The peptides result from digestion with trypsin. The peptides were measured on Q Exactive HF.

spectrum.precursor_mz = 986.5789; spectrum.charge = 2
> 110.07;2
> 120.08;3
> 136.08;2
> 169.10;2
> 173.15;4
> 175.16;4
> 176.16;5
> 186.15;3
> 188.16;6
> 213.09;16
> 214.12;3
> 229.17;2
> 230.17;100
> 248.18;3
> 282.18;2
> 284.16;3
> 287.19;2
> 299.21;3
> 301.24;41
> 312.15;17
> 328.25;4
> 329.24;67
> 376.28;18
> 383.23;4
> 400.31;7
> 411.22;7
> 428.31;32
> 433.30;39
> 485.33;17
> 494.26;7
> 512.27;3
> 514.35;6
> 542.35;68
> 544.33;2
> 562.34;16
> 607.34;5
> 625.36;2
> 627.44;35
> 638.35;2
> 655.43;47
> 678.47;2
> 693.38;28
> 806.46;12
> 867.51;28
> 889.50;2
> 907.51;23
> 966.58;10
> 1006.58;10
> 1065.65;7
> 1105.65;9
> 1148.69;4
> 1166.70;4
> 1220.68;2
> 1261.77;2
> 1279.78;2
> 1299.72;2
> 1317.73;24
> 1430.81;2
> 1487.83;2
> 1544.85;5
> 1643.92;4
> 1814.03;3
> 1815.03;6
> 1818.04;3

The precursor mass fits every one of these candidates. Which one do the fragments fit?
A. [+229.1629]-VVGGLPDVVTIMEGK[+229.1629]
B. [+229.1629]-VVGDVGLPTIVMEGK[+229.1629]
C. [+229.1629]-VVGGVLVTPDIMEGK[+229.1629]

(A)
The b and y ions that match come to 24 for A, 13 for B and 15 for C.

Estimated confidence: firm, 99%
Explained peaks: [(376.28, "y1"), (433.30, "y2"), (562.34, "y3"), (693.38, "y4"), (806.46, "y5"), (907.51, "y6"), (1006.58, "y7"), (1105.65, "y8"), (1220.68, "y9"), (1317.73, "y10"), (1430.81, "y11"), (1487.83, "y12"), (1544.85, "y13"), (1643.92, "y14"), (329.24, "b1"), (428.31, "b2"), (485.33, "b3"), (542.35, "b4"), (655.43, "b5"), (867.51, "b7"), (966.58, "b8"), (1065.65, "b9"), (1166.70, "b10"), (1279.78, "b11"), (544.33, "y3-H2O"), (889.50, "y6-H2O"), (1299.72, "y10-H2O"), (1148.69, "b10-H2O"), (1261.77, "b11-H2O"), (301.24, "a1"), (400.31, "a2"), (514.35, "a4"), (627.44, "a5"), (213.09, "int. PD"), (214.12, "int. VGG"), (312.15, "int. PDV"), (411.22, "int. PDVV"), (512.27, "int. PDVVT"), (625.36, "int. PDVVTI"), (230.17, "intact tag")]